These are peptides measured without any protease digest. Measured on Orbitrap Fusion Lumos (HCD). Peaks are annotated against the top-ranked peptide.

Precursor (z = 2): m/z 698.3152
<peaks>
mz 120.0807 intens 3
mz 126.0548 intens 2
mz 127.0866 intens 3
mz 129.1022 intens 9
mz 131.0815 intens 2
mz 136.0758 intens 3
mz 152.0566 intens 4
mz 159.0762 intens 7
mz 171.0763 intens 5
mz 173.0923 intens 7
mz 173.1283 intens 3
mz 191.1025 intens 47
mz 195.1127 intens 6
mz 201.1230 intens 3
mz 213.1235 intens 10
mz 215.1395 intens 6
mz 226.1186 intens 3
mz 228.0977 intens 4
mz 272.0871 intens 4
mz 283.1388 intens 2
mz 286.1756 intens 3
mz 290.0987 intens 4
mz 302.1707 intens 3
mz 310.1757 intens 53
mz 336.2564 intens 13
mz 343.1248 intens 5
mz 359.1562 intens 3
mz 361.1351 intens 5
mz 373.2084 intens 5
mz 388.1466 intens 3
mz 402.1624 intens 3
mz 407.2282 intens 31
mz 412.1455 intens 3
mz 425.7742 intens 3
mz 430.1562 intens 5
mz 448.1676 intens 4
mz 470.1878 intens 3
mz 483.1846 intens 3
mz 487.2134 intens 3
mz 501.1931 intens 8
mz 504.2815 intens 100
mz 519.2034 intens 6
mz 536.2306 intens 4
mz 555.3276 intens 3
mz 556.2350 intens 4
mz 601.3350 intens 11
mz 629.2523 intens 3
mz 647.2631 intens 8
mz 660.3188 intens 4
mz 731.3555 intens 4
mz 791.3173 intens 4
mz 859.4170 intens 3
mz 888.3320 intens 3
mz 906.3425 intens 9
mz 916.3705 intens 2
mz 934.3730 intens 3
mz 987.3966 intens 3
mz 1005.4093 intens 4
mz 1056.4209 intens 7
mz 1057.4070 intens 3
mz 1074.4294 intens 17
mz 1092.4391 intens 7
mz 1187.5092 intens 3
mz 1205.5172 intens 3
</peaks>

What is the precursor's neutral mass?
1394.616 Da [(m/z − 1.00728) × 2].

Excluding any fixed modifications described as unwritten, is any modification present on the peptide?
No modification to report.

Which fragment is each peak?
{"y(2)": 191.10, "b(2)": 159.08, "b(4)": 361.14, "b(5)": 448.17, "b(6)": 519.20, "b(7)": 647.26, "b(9)": 791.32, "b(10)": 906.34, "b(11)": 1005.41, "b(12)": 1092.44, "b(13)": 1205.52, "y(2)-H2O": 173.09, "y(3)-H2O": 286.18, "y(4)-H2O": 373.21, "y(8)-H2O": 731.36, "y(9)-H2O": 859.42, "b(3)-H2O": 228.10, "b(4)-H2O": 343.12, "b(5)-H2O": 430.16, "b(6)-H2O": 501.19, "b(7)-H2O": 629.25, "b(10)-H2O": 888.33, "b(11)-H2O": 987.40, "b(12)-H2O": 1074.43, "b(13)-H2O": 1187.51, "a(2)": 131.08, "int. SSD-H2O": 272.09, "int. SSD": 290.10, "int. SLT": 302.17, "int. GSDV": 359.16, "int. QGSD": 388.15, "int. DSAQ": 402.16}

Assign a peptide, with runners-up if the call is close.
ASSDSAQGSDVSLTA - 99%

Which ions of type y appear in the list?
y2.